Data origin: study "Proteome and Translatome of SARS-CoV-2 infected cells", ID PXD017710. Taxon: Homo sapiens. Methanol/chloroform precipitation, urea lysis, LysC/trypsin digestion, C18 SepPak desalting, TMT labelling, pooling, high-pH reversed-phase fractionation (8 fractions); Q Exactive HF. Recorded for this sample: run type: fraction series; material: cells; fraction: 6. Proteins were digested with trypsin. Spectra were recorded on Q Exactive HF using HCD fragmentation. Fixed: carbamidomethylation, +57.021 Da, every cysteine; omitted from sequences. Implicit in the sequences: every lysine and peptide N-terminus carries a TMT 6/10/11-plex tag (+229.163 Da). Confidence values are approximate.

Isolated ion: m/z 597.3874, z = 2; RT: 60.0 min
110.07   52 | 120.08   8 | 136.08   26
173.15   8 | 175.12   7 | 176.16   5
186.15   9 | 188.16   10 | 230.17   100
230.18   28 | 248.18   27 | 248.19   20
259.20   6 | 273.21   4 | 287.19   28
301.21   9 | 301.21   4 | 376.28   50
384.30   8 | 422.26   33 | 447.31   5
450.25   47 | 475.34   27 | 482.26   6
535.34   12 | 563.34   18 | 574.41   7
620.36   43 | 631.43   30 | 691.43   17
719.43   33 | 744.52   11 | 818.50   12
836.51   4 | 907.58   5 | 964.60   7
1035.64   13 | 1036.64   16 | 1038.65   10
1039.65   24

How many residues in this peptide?
Residue count: 7.

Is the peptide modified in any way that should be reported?
No, nothing to report.

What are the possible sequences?
GYIGVVK (prob. 99%)

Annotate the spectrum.
Imm-Y = 136.08; whole tag = 230.17; a1 = 259.20; b1 = 287.19; y1 = 376.28; a2 = 422.26; b2 = 450.25; y2 = 475.34; a3 = 535.34; b3 = 563.34; y3 = 574.41; b4 = 620.36; y4 = 631.43; a5 = 691.43; b5 = 719.43; y5 = 744.52; b6 = 818.50; y6 = 907.58

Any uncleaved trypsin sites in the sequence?
None were missed.

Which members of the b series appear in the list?
b1, b2, b3, b4, b5 and b6.

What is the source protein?
Transcription elongation factor SPT5 (SUPT5H, O00267), residues 719 to 725.

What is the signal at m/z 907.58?
m/z 907.58, ion y6, the last 6 residues (YIGVVK), charge 1+.